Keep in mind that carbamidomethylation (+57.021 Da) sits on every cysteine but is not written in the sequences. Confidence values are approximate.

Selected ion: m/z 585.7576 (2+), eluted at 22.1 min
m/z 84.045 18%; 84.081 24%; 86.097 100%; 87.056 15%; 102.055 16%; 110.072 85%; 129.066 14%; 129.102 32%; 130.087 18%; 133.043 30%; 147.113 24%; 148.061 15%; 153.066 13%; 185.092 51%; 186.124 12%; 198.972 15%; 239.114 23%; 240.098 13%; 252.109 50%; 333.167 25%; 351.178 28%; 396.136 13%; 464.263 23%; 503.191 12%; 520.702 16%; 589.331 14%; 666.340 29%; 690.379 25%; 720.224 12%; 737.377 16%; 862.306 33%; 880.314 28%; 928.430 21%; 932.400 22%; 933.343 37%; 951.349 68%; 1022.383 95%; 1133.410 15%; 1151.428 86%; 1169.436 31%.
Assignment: THDGFYSTDK
Confidence: about even
Observed mass: 1169.501 Da
Ion assignments: 84.081 imm(K-NH3), 110.072 imm(H), 129.102 y_1-H2O, 130.087 y_1-NH3, 147.113 y_1, 239.114 b_2, 932.400 y_8

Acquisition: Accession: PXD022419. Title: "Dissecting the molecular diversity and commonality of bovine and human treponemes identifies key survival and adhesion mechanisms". Comparative genomics of bovine digital dermatitis treponemes, human treponemes and a bovine gastrointestinal treponeme, supported by shotgun proteomics of the sequenced strains grown in routine culture. Proteomes were used to confirm expression of genes unique to bovine strains, such as the phosphate utilisation cluster and the mannuronic acid sugar pathway. Sample details: organism: Treponema phagedenis; material: cell pellet. Proteins were subjected to digestion with trypsin. For these measurements the instrument was Q Exactive.